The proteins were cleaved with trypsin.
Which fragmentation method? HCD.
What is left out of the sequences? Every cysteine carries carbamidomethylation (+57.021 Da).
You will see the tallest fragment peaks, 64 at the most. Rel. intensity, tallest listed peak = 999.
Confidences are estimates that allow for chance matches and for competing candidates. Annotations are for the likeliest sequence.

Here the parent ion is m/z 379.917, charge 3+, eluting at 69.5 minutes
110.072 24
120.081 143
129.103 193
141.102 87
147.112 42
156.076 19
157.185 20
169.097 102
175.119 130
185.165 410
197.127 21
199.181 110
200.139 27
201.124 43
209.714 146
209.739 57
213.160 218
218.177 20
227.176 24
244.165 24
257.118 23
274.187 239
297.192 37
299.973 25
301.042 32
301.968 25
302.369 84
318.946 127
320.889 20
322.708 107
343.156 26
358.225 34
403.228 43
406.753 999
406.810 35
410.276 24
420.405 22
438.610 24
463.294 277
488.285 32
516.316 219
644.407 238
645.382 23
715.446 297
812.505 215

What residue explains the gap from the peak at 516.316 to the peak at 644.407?
Difference 128.091, in line with lysine (K) (residue mass 128.095).

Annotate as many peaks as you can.
175.119 -> y1 +R; 274.187 -> y2 +V; 403.228 -> y3 +E; 516.316 -> y4 +L; 644.407 -> y5 +K; 322.708 -> y5++; 715.446 -> y6 +A; 358.225 -> y6++; 812.505 -> y7 +P; 406.753 -> y7++; 463.294 -> y8++ +L; 213.160 -> b2 +VL; 185.165 -> a2; 141.102 -> int. PA-CO; 169.097 -> int. PA; 199.181 -> int. LL-CO; 200.139 -> int. AK; 227.176 -> int. LL; 297.192 -> int. PAK; 410.276 -> int. LPAK

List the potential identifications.
* VLLPAKLEVR - high, 99%